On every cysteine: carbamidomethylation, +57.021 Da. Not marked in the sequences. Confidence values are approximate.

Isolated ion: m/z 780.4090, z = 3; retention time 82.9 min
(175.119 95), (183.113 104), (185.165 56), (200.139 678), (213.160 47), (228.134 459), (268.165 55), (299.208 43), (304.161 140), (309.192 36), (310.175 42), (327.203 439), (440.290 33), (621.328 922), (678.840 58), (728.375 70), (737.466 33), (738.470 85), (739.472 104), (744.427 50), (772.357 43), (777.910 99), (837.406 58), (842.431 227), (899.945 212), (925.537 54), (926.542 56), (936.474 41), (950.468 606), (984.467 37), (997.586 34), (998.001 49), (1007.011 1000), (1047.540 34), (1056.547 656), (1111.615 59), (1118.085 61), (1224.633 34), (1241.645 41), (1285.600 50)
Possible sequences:
  NLVLTDEVVDPERDVVLEER	0.99
Calculated mass: 2338.2016 Da
Error: +1.5 ppm
Share of listed intensity explained: 88%
Backbone bonds with an ion: 12 of 19
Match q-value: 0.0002
Residues whose order the peaks leave open: N1-L2, P11-D14, V15-E18
Marked peaks: y1 (175.119), internal LV-CO (185.165), a2 (200.139), internal LV (213.160), b2 (228.134), a3 (299.208), y2 (304.161), b3-H2O (309.192), b3-NH3 (310.175), b3 (327.203), b4 (440.290), y10(2+) (621.328), y11(2+) (678.840), y12(2+) (728.375), y6 (744.427), y13(2+) (777.910), y14(2+) (842.431), y15(2+) (899.945), y16(2+) (950.468), y17-H2O(2+) (998.001), y17(2+) (1007.011), y18-H2O(2+) (1047.540), y18(2+) (1056.547), y10-NH3 (1224.633), y10 (1241.645)

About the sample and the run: The biological source of the sample is Methylocystis hydrogenophila. Sample details: strain: SC2; material: cells. The enzyme used for digestion was trypsin. MS/MS acquired on Q Exactive.